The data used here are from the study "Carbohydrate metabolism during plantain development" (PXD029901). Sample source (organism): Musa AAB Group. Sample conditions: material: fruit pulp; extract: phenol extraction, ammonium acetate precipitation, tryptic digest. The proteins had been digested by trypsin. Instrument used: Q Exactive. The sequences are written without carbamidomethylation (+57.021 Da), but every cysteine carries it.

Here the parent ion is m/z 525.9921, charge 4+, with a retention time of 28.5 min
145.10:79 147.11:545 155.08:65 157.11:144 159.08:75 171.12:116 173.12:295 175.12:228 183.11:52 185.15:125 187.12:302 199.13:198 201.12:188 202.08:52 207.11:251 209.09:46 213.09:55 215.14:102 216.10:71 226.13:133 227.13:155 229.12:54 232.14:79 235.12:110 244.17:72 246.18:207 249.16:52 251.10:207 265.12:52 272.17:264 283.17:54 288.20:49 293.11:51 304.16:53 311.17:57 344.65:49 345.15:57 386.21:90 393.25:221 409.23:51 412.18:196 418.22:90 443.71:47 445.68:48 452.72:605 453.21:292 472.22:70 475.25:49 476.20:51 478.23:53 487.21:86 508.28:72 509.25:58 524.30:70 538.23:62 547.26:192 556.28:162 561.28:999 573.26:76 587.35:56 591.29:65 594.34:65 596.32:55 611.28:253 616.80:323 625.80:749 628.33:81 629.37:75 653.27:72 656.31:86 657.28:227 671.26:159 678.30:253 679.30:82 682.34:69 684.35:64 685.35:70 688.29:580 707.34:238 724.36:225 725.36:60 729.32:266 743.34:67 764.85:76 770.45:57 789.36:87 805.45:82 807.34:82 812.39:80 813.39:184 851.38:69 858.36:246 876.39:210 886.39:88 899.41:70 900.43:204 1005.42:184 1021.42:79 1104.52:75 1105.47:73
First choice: SNKGGEDYEGGRDLDDFVK, confident
Modified residues: none
Chemical formula: C88H133N25O35
Theoretical neutral mass: 2099.9396 Da
Precursor mass error: -0.1 ppm
Residues the ladder does not order: S1-N2, G4-E6, G10-D15
Fragment matches:
* 147.11 = y1+
* 202.08 = b2+
* 246.18 = y2+
* 344.65 = b7++
* 393.25 = y3+
* 508.28 = y4+
* 561.28 = y10++
* 573.26 = b6+
* 616.80 = y11-H2O++
* 625.80 = y11++
* 671.26 = b7-NH3+
* 688.29 = b7+
* 707.34 = y12++
* 764.85 = y13++
* 886.39 = y16++